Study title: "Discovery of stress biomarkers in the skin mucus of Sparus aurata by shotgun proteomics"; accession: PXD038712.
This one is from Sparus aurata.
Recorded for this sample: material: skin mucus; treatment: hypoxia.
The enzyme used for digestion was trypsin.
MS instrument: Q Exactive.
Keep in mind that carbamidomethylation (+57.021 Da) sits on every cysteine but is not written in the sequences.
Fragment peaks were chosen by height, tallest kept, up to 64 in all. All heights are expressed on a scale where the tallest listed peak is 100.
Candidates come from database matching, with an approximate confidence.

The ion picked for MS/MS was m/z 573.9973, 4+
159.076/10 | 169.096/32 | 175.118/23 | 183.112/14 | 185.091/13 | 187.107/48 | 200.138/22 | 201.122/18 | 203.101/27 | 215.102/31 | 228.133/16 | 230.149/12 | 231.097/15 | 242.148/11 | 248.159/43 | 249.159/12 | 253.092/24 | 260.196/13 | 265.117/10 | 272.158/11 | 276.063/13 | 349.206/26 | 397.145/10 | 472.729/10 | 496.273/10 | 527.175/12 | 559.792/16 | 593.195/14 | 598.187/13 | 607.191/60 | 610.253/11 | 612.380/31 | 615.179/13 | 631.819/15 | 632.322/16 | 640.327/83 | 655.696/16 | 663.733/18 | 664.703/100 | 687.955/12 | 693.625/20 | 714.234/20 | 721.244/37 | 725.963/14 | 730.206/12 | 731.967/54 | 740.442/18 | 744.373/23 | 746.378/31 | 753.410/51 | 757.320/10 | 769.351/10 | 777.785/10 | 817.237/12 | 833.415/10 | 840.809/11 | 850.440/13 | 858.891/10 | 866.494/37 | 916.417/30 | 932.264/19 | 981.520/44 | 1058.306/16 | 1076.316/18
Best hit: VDCSDHDSDGSHDLIGSFTTK, 0.99
Molecular formula: C93H141N27O39S | Calculated monoisotopic mass: 2291.9601 Da | Backbone bonds with an ion: 12 of 20 | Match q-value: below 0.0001 | Stretches of unproven order: C3-D5, H6-D9, G10-S11, G16-S17, T20-K21
Matched peaks:
159.076/10 [?] | 169.096/32 [?] | 175.118/23 [?] | 183.112/14 [?] | 185.091/13 [?] | 187.107/48 [a(2)] | 200.138/22 [?] | 201.122/18 [?] | 203.101/27 [?] | 215.102/31 [b(2)] | 228.133/16 [?] | 230.149/12 [y(2)-H2O] | 231.097/15 [?] | 242.148/11 [?] | 248.159/43 [y(2)] | 249.159/12 [?] | 253.092/24 [?] | 260.196/13 [?] | 265.117/10 [?] | 272.158/11 [?] | 276.063/13 [?] | 349.206/26 [y(3)] | 397.145/10 [DGSH internal] | 472.729/10 [?] | 496.273/10 [y(4)] | 527.175/12 [?] | 559.792/16 [y(10)++] | 593.195/14 [?] | 598.187/13 [?] | 607.191/60 [?] | 610.253/11 [?] | 612.380/31 [?] | 615.179/13 [?] | 631.819/15 [y(12)++] | 632.322/16 [y(12)++ 13C] | 640.327/83 [y(6)] | 655.696/16 [?] | 663.733/18 [?] | 664.703/100 [?] | 687.955/12 [?] | 693.625/20 [y(19)+++] | 714.234/20 [b(13)++] | 721.244/37 [?] | 725.963/14 [?] | 730.206/12 [?] | 731.967/54 [y(20)+++] | 740.442/18 [?] | 744.373/23 [?] | 746.378/31 [?] | 753.410/51 [y(7)] | 757.320/10 [?] | 769.351/10 [?] | 777.785/10 [?] | 817.237/12 [?] | 833.415/10 [?] | 840.809/11 [?] | 850.440/13 [?] | 858.891/10 [y(16)++] | 866.494/37 [y(8)] | 916.417/30 [?] | 932.264/19 [?] | 981.520/44 [y(9)] | 1058.306/16 [?] | 1076.316/18 [?]